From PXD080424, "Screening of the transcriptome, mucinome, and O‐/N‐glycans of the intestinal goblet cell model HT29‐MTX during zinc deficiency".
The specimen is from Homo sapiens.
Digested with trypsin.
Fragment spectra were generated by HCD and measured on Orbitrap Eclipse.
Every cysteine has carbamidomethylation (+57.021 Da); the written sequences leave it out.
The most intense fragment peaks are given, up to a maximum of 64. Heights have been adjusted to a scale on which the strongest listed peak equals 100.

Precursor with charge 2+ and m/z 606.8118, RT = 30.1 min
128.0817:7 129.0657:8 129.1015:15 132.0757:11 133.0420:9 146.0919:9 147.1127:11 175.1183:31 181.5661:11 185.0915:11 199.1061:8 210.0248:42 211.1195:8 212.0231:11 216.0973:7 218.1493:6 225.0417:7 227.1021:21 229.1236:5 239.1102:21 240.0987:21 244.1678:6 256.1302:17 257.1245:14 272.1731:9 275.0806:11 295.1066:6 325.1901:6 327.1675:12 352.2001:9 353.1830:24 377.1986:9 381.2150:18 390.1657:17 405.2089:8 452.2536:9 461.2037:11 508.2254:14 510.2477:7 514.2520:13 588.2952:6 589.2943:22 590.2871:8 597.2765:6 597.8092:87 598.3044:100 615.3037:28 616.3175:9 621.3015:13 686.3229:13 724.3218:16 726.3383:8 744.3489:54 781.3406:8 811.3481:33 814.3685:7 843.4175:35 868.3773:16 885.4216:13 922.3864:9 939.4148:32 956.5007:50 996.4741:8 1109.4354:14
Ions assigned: 175.1183 -> y1 | 239.1102 -> b2-H2O | 240.0987 -> b2-NH3 | 257.1245 -> b2 | 352.2001 -> b3-H2O | 353.1830 -> b3-NH3 | 377.1986 -> y3 | 452.2536 -> b4-NH3 | 514.2520 -> y4 | 597.8092 -> p-H2O 2+ | 598.3044 -> p-NH3 2+ | 615.3037 -> y5 | 726.3383 -> y6-H2O | 744.3489 -> y6 | 843.4175 -> y7 | 956.5007 -> y8
Proposed peptide: QQLVETHMAR (confident, 99%)
Modifications: none; Elemental formula: C50H85N17O16S; Calculated mass: 1211.6081 Da; Matched intensity: 47%; Backbone bonds with an ion: 7 of 9; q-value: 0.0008; Protein match: Amyloid-beta precursor protein (APP, P05067); Measured neutral mass: 1211.609 Da